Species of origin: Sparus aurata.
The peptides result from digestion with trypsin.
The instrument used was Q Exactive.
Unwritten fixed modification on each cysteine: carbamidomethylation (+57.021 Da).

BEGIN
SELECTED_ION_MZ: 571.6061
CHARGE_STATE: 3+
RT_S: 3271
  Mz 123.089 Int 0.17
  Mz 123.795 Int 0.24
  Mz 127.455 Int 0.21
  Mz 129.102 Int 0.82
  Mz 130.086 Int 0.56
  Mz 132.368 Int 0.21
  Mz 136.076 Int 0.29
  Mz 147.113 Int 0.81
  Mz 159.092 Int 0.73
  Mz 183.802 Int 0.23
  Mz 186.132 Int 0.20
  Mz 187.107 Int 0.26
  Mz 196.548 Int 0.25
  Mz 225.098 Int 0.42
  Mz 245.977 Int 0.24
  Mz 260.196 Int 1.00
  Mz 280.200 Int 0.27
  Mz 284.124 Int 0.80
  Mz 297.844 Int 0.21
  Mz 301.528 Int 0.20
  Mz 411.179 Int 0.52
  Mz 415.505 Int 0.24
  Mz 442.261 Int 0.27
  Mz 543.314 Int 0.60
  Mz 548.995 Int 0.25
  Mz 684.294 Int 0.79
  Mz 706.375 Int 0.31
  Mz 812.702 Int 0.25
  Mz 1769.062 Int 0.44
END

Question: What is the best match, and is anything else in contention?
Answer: HSSSVADHWYPADLK
Conf.: confident

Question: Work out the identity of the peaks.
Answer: 129.102 is y1-H2O, 130.086 is y1-NH3, 136.076 is immonium Y, 147.113 is y1, 159.092 is immonium W, 187.107 is internal-SV, 225.098 is b2, 260.196 is y2, 284.124 is internal-PAD, 411.179 is b8++, 543.314 is y5, 684.294 is b7, 706.375 is y6

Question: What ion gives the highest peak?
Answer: That's y2 at m/z 260.196, in other words the last 2 residues (LK), charge 1+.

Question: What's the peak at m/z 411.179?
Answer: The identity of the m/z 411.179 peak is b8++: the first 8 residues (HSSSVADH), charge 2+.

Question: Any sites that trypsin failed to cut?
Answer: None were missed.

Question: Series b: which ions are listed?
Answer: b2, b7 and b8.